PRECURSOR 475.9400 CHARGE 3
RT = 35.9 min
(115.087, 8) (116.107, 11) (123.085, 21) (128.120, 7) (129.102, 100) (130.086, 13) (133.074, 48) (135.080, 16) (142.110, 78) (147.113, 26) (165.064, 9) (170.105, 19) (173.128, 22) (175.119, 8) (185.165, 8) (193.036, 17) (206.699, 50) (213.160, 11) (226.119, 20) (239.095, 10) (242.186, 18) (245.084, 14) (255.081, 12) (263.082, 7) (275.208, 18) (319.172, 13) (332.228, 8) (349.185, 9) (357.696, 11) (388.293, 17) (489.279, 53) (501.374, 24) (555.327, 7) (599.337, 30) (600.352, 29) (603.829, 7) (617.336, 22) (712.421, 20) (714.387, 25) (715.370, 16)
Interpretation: KLEIDIPQGLGSR
ID confidence: 0.99
Runners-up: -
Formula: C62H108N18O20 | Theoretical neutral mass: 1424.7987 Da | Explained intensity: 24% | Cleavages seen: 7 of 12 | Source protein: Diadenylate cyclase (dacZ, A0A5C0XUT6) | Species: Pyrococcus furiosus | Observed mass: 1424.798 Da | Order taken from the database: K1-L2, E3-D5, G9-L10, G11-S12
Ions assigned:
175.12 y1
242.19 b2
319.17 y3
349.19 y7-NH3++
357.70 y7++
489.28 y5
599.34 b5
617.34 y6
712.42 b6
714.39 y7

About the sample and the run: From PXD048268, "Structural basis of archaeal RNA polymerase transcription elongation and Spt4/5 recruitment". Biological source: Pyrococcus furiosus. Sample details: strain: HisOnly; material: His-tag affinity eluate from cell lysate; genotype: plasmid expressing 6xHis-tag only; treatment: pulldown bait: His-tag only (control); time: 12 hours growth; medium: half-strength SME with yeast extract, peptone, pyruvate; setting: 95 °C, anaerobic. Proteins were cut into peptides with trypsin. Spectrometer: Q Exactive HF.